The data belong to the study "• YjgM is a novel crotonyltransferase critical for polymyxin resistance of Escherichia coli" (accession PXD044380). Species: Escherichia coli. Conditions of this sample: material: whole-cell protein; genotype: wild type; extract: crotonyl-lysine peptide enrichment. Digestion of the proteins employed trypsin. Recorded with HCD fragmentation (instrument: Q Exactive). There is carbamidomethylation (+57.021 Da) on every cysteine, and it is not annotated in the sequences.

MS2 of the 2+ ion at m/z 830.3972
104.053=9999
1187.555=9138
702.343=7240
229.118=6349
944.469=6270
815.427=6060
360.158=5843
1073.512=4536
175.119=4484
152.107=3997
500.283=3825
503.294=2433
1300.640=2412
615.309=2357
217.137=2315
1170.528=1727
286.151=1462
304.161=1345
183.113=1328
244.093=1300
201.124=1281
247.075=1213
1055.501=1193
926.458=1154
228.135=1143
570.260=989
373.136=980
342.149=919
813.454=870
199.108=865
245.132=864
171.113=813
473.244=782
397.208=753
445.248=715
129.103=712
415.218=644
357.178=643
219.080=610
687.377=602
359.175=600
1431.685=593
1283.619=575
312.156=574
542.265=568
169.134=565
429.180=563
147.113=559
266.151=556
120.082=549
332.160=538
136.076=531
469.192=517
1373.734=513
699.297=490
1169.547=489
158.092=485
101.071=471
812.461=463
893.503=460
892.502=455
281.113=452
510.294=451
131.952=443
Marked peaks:
104.05  M immonium
158.09  y1-NH3+
175.12  y1+
201.12  a2+
217.14  int(ML-CO)
219.08  int(DM-CO)
228.14  int(LN)
229.12  b2+
244.09  int(NE)
245.13  int(ML)
247.08  int(DM)
286.15  y2-H2O+
304.16  y2+
312.16  int(DK(+68.03))
342.15  b3-H2O+
357.18  int(LNE)
359.18  int(MLN)
360.16  b3+
373.14  int(NEE)
445.25  a4+
473.24  b4+
500.28  y3+
570.26  b5-NH3+
615.31  y4+
699.30  b6-NH3+
702.34  y5+
815.43  y6+
926.46  y7-H2O+
944.47  y7+
1055.50  y8-H2O+
1073.51  y8+
1169.55  y9-H2O+
1170.53  y9-NH3+
1187.56  y9+
1283.62  y10-NH3+
1300.64  y10+
1431.69  y11+
What it could be:
* LDMLNEELSDK(+68.03)ER (firm, 99%)
Mods: crotonylation on K11
Precursor error: -1.4 ppm
Share of listed intensity explained: 81%
Bonds covered: 11 of 12
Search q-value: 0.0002
Source protein: Chaperone protein ClpB (clpB, P63285)
Position in protein: 441-453
Protein's organism: Escherichia coli
Measured neutral mass: 1658.780 Da
Residues whose order the peaks leave open: L1-D2